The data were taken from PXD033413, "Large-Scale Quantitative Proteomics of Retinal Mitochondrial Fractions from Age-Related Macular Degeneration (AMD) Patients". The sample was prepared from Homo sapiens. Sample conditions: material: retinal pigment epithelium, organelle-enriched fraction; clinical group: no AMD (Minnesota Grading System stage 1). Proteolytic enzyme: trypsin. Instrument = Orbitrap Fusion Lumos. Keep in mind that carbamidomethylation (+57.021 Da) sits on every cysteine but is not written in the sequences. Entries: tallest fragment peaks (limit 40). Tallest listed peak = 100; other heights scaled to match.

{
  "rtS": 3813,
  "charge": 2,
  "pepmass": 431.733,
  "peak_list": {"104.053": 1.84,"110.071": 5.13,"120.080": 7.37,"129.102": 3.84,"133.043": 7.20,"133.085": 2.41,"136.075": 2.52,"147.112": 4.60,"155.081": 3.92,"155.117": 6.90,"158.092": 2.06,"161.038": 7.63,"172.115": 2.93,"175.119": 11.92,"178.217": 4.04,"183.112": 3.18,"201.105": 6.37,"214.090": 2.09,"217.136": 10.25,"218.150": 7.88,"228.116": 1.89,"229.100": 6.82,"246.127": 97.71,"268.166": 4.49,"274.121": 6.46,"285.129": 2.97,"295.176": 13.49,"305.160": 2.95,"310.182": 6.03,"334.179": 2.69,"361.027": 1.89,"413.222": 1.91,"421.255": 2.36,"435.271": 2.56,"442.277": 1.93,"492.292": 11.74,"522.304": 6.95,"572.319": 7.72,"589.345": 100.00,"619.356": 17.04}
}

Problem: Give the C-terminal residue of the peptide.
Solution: Arginine (R).

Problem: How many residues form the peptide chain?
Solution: Residue count: 7.

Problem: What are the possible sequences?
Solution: CIPGIFR
Probability correct: 98%

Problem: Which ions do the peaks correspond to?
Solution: 589.35 = y5 | 246.13 = a2 | 295.18 = y5^2 | 175.12 = y1 | 492.29 = y4 | 572.32 = y5-NH3 | 120.08 = imm(F) | 133.04 = a1 | 274.12 = b2 | 268.17 = internal IPG | 155.08 = internal PG | 305.16 = y2-NH3 | 435.27 = y3 | 158.09 = y1-NH3

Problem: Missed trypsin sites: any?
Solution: None present.

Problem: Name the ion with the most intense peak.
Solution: You are looking at y5 at m/z 589.345, which corresponds to the last 5 residues (PGIFR), charge 1+.